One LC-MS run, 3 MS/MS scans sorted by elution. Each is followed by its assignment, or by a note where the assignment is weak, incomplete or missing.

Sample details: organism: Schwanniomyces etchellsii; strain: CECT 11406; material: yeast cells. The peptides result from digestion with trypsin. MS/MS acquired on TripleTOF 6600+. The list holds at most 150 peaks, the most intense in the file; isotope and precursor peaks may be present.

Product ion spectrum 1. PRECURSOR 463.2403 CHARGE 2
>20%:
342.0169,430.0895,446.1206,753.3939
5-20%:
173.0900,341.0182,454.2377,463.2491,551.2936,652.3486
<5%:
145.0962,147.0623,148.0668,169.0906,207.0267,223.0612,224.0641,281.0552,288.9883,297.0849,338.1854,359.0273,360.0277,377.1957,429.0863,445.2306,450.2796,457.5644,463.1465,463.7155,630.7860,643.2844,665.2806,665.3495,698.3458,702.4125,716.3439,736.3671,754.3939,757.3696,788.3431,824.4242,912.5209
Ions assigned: {"338.1854": "y2 +YR", "551.2936": "y4 +NV", "652.3486": "y5 +T", "753.3939": "y6 +T", "377.1957": "y6²⁺", "824.4242": "y7 +A", "173.0900": "b2 +TA", "736.3671": "y6-NH3", "145.0962": "a2", "454.2377": "p-H2O²⁺", "754.3939": "y6 iso1"}
Candidate: TATTNVYR (99%)
Formula: C39H64N12O14
Precursor neutral mass: 924.466 Da

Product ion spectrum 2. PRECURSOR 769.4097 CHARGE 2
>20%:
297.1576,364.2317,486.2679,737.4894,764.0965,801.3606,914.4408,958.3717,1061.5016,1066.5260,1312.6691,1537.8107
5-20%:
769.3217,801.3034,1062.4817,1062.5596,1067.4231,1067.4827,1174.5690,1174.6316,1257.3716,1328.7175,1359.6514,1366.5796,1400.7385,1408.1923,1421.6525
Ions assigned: {"801.3606": "y7", "914.4408": "y8 +L", "1061.5016": "y9 +F", "1174.5690": "y10 +L", "364.2317": "b3 +LIH", "1174.6316": "b10-H2O", "1537.8107": "p"}
Candidate: LIHLFLPDENGNR (90%)
Formula: C69H108N20O20
Precursor neutral mass: 1536.805 Da

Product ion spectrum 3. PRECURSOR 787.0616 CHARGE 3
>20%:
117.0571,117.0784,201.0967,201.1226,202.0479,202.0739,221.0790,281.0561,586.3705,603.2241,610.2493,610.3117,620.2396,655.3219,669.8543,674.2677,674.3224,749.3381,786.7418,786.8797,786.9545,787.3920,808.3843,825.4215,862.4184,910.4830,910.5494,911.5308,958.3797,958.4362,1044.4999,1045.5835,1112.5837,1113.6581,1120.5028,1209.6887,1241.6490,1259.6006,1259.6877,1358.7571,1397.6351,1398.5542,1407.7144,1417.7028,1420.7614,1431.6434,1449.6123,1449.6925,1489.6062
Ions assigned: {"586.3705": "y5", "910.5494": "y8 +PNL", "1112.5837": "y10 +SD", "1259.6877": "y11 +F", "825.4215": "b8", "1449.6123": "b14", "1241.6490": "y11-H2O", "808.3843": "b8-NH3", "1431.6434": "b14-H2O"}
Candidate: NSQPDLGLGAM[+15.9949]FSDPNLIANLR (60%)
Precursor neutral mass: 2358.163 Da